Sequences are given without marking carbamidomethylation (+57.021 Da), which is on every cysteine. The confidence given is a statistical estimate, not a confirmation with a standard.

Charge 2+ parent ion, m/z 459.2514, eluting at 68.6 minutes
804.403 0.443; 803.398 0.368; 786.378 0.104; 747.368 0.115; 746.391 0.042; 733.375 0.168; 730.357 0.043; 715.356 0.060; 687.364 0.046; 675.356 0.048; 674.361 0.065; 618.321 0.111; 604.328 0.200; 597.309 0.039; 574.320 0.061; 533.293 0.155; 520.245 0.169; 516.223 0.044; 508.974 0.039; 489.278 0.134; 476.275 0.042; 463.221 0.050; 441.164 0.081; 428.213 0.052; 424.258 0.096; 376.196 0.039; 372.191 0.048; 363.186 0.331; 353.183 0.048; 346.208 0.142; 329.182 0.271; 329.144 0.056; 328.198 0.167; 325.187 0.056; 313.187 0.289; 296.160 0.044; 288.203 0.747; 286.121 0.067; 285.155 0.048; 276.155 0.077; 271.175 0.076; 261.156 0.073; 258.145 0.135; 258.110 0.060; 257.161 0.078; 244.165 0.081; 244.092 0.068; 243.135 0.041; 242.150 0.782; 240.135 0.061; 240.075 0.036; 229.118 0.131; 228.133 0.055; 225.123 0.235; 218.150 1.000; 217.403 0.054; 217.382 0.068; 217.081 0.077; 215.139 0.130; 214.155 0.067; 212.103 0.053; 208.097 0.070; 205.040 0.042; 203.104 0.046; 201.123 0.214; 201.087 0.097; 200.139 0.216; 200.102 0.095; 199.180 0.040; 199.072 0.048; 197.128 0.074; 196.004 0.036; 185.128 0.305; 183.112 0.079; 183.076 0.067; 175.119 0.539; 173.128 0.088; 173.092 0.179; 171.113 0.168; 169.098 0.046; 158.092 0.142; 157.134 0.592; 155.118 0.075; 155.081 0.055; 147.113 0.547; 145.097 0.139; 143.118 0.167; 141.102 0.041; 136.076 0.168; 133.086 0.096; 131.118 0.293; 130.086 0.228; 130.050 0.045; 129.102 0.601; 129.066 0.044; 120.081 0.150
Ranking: {"LAEAGISEK": "firm, 99%"}
Modifications: none; Theoretical neutral mass: 916.4866 Da; Share of listed intensity explained: 35%; Bond coverage: 8 of 8; Source protein: Uncharacterized protein (KXV57_000515, A0A8H4MRF6); Position in protein: 91-99; Taxon: Aspergillus fumigatus
Marked peaks: 129.10 y1-H2O; 130.09 y1-NH3; 147.11 y1; 157.13 a2; 185.13 b2; 242.15 int(AGI); 258.11 int(EAG); 258.15 y2-H2O; 276.16 y2; 296.16 b3-H2O; 329.14 int(AEAG); 329.18 int(AGIS); 363.19 y3; 476.28 y4; 533.29 y5; 604.33 y6; 715.36 y7-H2O; 733.38 y7; 804.40 y8

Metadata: The biological source of the sample is Aspergillus fumigatus CEA10. Sample details: strain: CEA10; extract: SDS buffer extract. The proteins were cleaved with trypsin. MS used: Q Exactive HF.